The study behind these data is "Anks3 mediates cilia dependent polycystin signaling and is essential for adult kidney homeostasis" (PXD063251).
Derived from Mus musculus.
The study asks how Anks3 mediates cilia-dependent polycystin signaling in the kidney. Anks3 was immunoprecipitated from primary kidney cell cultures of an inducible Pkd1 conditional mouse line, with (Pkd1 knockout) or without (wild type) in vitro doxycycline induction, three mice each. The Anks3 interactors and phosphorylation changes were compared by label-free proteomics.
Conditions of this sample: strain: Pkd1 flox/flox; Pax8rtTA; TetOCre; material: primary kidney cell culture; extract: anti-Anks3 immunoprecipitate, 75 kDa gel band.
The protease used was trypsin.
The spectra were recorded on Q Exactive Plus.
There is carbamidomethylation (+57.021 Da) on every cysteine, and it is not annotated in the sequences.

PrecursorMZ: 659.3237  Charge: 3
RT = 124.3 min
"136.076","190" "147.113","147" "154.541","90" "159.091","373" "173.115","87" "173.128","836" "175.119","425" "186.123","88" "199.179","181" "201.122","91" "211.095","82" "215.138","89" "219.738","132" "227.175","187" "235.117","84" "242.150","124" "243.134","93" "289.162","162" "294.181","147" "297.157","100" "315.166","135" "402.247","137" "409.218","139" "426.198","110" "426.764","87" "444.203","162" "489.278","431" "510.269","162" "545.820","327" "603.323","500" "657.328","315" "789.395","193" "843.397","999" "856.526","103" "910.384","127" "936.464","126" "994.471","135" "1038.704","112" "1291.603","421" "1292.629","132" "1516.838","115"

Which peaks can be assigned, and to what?
y(6) (603.323) | y(5) (489.278) | y(1) (175.119) | y(11) (1291.603) | imm W (159.091) | y(7) (789.395) | y(3) (289.162) | y(4) (402.247) | int. EGK (315.166) | y(8) (936.464) | b(2) (242.150) | int. EGK-18 (297.157)

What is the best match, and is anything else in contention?
IQEGKEPEEFWNSLGGR
How sure: firm, 99%
Other contenders: -